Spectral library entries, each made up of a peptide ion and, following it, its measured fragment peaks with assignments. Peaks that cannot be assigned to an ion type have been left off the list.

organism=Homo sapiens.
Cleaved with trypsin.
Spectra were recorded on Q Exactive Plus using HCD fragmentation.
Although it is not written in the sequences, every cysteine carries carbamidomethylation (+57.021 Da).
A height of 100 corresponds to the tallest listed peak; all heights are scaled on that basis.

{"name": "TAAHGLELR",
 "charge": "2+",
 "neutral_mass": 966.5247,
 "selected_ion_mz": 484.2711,
 "mz": [145.098,155.082,158.093,173.093,175.120,226.119,271.177,288.204,362.709,398.229,530.332,587.353,724.413,795.449],
 "int": [46,11,19,45,73,9,8,51,73,15,12,100,29,23],
 "assignment": ["a2","b2-H2O","y1-NH3","b2","y1","b3-H2O","y2-NH3","y2","y6++","y7++","y4","y5","y6","y7"]}
Assignment confidence: 99%

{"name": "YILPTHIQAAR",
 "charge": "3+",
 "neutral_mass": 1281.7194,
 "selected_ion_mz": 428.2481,
 "mz": [136.076,157.109,158.093,175.119,249.160,348.201,445.257,447.251,541.311,558.337],
 "int": [28,4,6,25,9,5,5,5,100,6],
 "assignment": ["imm. Y","y1-H2O","y1-NH3","y1","a2","y6++","y4","y8++","y5-NH3","y5"]}
Assignment confidence: 99%